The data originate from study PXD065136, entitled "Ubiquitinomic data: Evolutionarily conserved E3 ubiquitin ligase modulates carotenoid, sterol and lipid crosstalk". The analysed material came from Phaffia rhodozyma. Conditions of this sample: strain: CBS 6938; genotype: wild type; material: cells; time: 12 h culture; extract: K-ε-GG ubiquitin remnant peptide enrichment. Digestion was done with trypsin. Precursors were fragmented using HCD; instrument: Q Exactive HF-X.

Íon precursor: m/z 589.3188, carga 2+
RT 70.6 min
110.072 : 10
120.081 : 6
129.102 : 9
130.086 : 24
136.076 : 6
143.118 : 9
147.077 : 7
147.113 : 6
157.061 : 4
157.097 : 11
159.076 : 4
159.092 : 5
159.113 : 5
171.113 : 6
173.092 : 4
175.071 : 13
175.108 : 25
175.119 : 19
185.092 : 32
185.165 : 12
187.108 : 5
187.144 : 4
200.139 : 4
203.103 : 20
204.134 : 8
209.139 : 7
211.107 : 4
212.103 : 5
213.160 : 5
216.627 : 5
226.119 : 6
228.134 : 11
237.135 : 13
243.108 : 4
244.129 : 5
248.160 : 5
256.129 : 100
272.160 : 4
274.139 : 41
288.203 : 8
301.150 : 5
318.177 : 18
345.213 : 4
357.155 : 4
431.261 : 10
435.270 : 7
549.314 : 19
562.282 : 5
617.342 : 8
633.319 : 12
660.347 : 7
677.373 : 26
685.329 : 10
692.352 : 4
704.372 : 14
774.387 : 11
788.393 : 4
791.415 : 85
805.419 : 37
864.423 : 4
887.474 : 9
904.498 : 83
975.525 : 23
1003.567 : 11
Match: SSVLNQNFLR (high, 99%)
Modified residues: none
Formula: C51H84N16O16
Mass error: -1.8 ppm
Matched intensity: 56%
Species: Phaffia rhodozyma
Measured neutral mass: 1176.623 Da
Residues the ladder does not order: none
Peaks accounted for: 120.081 -> immonium F | 147.077 -> a2 | 157.061 -> b2-H2O | 159.113 -> internal SV-CO | 175.071 -> b2 | 175.119 -> y1 | 185.165 -> internal VL-CO | 187.108 -> internal SV | 200.139 -> internal LN-CO | 213.160 -> internal VL | 228.134 -> internal LN | 243.108 -> internal NQ | 256.129 -> b3-H2O | 274.139 -> b3 | 288.203 -> y2 | 435.270 -> y3 | 549.314 -> y4 | 660.347 -> y5-NH3 | 677.373 -> y5 | 774.387 -> y6-NH3 | 791.415 -> y6 | 887.474 -> y7-NH3 | 904.498 -> y7 | 1003.567 -> y8